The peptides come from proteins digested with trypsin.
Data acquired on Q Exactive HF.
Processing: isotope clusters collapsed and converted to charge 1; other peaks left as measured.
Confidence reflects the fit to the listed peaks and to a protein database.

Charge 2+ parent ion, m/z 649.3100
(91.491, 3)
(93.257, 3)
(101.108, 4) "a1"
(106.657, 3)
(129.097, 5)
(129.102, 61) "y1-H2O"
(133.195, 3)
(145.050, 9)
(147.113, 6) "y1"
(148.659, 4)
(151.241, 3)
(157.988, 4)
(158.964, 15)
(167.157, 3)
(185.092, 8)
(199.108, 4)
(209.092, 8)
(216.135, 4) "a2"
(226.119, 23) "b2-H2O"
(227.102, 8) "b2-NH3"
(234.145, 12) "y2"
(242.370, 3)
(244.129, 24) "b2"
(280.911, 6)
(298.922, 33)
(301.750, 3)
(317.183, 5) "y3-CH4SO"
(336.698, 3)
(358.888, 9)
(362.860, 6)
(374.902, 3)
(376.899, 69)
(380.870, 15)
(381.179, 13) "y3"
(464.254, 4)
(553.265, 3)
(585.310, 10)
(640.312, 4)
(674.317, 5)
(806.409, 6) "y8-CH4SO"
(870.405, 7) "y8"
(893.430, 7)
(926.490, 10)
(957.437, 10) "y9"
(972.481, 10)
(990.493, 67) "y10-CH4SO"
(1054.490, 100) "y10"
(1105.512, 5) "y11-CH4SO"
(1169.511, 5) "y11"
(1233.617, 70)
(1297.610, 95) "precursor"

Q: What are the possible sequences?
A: KDPSGTM(+15.99)AIM(+15.99)SK
Conf.: very strong
Other possibilities: none found